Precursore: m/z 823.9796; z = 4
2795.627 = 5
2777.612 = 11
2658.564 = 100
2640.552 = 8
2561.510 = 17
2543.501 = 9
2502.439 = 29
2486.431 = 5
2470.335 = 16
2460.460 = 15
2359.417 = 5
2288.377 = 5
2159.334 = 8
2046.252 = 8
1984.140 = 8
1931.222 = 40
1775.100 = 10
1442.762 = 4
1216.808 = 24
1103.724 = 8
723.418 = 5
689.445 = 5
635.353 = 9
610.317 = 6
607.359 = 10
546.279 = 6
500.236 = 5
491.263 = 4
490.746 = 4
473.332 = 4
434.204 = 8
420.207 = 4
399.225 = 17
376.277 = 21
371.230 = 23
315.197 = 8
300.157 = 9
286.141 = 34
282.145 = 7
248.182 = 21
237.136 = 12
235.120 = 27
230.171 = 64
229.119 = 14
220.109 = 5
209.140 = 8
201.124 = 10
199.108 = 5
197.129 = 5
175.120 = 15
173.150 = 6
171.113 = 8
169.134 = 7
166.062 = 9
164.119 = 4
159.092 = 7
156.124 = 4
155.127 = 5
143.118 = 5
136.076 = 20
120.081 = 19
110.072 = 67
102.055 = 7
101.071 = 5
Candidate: VEGIVHPTTAEIDLK(tmt)EDIGK(tmt)ALEK(tmt)
Match confidence: 0.99
Next best: -
Elemental formula: C139[13C]12H253N32[15N]3O45; Error: -0.2 ppm; Intensity explained: 71%; Backbone bonds with an ion: 16 of 23; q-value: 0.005; Source protein: Core histone macro-H2A.2 (MACROH2A2, Q9P0M6); Position in protein: 212-235; Species: Homo sapiens; Neutral mass: 3291.889 Da; Residues whose order the peaks leave open: V1-E2, L14-D17, G19-K20, A21-E23
Peak labels:
* 376.277 = y1
* 689.445 = y4
* 1103.724 = y6
* 1216.808 = y7
* 1931.222 = y11
* 2046.252 = y12
* 2159.334 = y13
* 2288.377 = y14
* 2359.417 = y15
* 2460.460 = y16
* 2561.510 = y17
* 2658.564 = y18
* 2795.627 = y19
* 229.119 = b2
* 286.141 = b3
* 399.225 = b4
* 635.353 = b6
* 2543.501 = y17-H2O
* 2640.552 = y18-H2O
* 2777.612 = y19-H2O
* 201.124 = a2
* 371.230 = a4
* 607.359 = a6
* 143.118 = int GI-CO
* 171.113 = int GI
* 199.108 = int PT
* 209.140 = int VH-CO
* 235.120 = int HP
* 237.136 = int VH
* 282.145 = int EGI-H2O
* 300.157 = int EGI
* 500.236 = int PTTAE
* 102.055 = immonium E
* 110.072 = immonium H
* 230.171 = intact tag

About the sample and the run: The sample is from Homo sapiens. The sample: strain: iPSC line with NKX2-1 GFP and SFTPC tdTomato reporters; material: iPSC-derived alveolar epithelial type 2 cells; genotype: doxycycline-inducible KRAS G12D in AAVS1; extract: whole proteome; tmt mix: doxycycline vs vehicle. Enzyme: trypsin. Mass spectrometer used: Q Exactive HF-X. Fragments with a clear isotope pattern were recalculated as singly charged ions.